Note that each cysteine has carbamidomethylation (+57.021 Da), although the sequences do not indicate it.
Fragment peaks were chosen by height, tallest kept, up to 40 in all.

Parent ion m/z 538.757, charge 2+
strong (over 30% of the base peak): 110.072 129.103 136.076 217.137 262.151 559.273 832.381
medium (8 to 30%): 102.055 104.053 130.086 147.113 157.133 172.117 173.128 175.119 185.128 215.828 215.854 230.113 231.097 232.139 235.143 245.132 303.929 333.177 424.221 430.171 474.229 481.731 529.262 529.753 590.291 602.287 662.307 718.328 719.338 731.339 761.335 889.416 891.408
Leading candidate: MITEQPDSR
Match probability: 99%
PTMs: none | Calculated monoisotopic mass: 1075.4968 Da | Intensity explained: 34% | Species: Mus musculus
Fragment assignments:
175.119 y1
262.151 y2
474.229 y4
602.287 y5
731.339 y6
832.381 y7
245.132 b2
217.137 a2
529.753 prec-H2O²⁺
102.055 immonium E
104.053 immonium M
Apparently also in the isolation window: YEHANDDDTSLKSDPEGEK, charge 4, m/z 538.24; its peaks: y1 147.113, y3 333.177, b3 430.171, y5 559.273, y7 761.335

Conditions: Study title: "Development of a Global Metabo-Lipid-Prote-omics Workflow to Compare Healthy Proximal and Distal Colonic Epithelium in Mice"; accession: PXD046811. The sample was sourced from Mus musculus. Recorded for this sample: genotype: wild type; health: healthy. Proteolysis: trypsin. These are HCD spectra acquired on Q Exactive HF-X.